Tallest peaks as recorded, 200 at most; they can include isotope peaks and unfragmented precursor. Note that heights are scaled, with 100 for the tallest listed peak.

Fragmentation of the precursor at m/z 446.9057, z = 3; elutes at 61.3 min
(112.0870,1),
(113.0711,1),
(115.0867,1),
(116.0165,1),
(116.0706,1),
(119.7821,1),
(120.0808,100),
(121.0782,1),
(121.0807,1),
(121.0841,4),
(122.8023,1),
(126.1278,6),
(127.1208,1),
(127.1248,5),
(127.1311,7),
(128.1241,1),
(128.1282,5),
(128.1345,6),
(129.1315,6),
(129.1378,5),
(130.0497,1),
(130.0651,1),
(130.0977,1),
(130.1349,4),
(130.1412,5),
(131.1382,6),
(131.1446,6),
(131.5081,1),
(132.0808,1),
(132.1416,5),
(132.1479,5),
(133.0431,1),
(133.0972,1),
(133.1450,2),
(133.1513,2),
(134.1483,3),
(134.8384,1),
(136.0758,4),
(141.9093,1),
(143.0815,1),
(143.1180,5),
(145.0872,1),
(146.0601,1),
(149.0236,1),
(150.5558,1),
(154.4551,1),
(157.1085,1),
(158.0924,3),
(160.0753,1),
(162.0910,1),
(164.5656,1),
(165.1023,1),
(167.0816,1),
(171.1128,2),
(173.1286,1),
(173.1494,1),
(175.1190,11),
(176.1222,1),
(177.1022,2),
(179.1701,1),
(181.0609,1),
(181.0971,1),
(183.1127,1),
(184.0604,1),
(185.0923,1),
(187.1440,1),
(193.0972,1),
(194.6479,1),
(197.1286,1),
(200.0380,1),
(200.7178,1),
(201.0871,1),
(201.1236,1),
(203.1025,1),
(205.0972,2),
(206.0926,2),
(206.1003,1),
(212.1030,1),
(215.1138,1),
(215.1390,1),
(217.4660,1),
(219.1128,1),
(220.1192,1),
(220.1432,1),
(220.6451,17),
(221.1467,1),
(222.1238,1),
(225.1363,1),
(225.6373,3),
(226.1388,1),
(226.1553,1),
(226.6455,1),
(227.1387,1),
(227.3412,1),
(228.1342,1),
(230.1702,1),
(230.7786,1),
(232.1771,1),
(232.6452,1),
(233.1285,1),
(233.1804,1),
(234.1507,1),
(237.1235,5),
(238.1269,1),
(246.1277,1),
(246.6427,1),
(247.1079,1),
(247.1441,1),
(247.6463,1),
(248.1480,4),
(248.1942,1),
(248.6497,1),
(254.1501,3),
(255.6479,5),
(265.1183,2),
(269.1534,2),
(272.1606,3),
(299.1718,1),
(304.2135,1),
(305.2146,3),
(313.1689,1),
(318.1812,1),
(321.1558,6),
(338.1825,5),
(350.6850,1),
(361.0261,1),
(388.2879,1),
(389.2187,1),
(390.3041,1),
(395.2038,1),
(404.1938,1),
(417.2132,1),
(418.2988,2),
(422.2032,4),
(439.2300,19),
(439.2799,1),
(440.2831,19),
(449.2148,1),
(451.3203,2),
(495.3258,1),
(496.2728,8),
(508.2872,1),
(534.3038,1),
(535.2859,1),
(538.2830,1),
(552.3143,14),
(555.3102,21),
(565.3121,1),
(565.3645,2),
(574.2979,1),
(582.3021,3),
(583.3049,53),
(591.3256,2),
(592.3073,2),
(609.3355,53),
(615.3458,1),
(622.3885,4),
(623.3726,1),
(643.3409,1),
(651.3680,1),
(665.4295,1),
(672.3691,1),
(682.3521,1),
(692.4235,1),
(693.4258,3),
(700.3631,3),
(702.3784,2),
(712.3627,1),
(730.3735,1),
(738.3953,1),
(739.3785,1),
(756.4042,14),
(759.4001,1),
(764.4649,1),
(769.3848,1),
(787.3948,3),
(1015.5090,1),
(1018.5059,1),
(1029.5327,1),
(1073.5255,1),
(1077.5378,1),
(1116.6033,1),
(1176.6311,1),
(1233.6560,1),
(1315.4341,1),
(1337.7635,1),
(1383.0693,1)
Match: [TMTpro]-DYFGLTYR
Match probability: 0.99
Formula: C57[13C]7H92N12[15N]2O17
Theoretical neutral mass: 1337.6940 Da
Backbone bonds with an ion: 6 of 7
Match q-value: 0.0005
Measured neutral mass: 1337.695 Da
Order not shown by the fragments: D1-Y2
Annotation: 112.0870: R-NH3 immonium, 120.0808: F immonium, 121.0841: F immonium isotope, 126.1278: reporter ion, 127.1208: reporter ion, 127.1248: reporter ion, 127.1311: reporter ion, 128.1241: reporter ion, 128.1282: reporter ion, 128.1345: reporter ion, 129.1315: reporter ion, 129.1378: reporter ion, 130.1349: reporter ion, 130.1412: reporter ion, 131.1382: reporter ion, 131.1446: reporter ion, 132.1416: reporter ion, 132.1479: reporter ion, 133.1450: reporter ion, 133.1513: reporter ion, 134.1483: reporter ion, 136.0758: Y immonium, 143.1180: internal GL-CO, 157.1085: y1-H2O, 158.0924: y1-NH3, 171.1128: internal GL, 175.1190: y1, 176.1222: y1 isotope, 177.1022: internal FG-CO, 187.1440: internal LT-CO, 197.1286: internal LT-H2O, 205.0972: internal FG, 206.1003: internal FG isotope, 215.1390: internal LT, 220.1192: y3(2+), 237.1235: internal TY-CO, 238.1269: internal TY-CO isotope, 247.1079: internal TY-H2O, 254.1501: internal GLT-H2O, 265.1183: internal TY, 272.1606: internal GLT, 305.2146: whole tag, 318.1812: internal FGL, 321.1558: y2-NH3, 338.1825: y2, 422.2032: y3-NH3, 439.2300: y3, 534.3038: y4-H2O, 535.2859: y4-NH3, 552.3143: y4, 555.3102: a2, 583.3049: b2, 591.3256: y5-H2O, 592.3073: y5-NH3, 609.3355: y5, 702.3784: a3, 712.3627: b3-H2O, 730.3735: b3, 738.3953: y6-H2O, 739.3785: y6-NH3, 756.4042: y6, 759.4001: a4, 769.3848: b4-H2O, 787.3948: b4

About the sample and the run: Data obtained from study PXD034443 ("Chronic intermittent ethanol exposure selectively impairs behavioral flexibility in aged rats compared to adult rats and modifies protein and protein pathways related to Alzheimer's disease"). The origin of the sample is Rattus norvegicus. The sample: material: hippocampus; time: young adult (8 weeks old at start); tmt mix: ethanol gavage and water gavage rats; fraction: 10. Digestion: trypsin. The mass spectrometer was Q Exactive HF.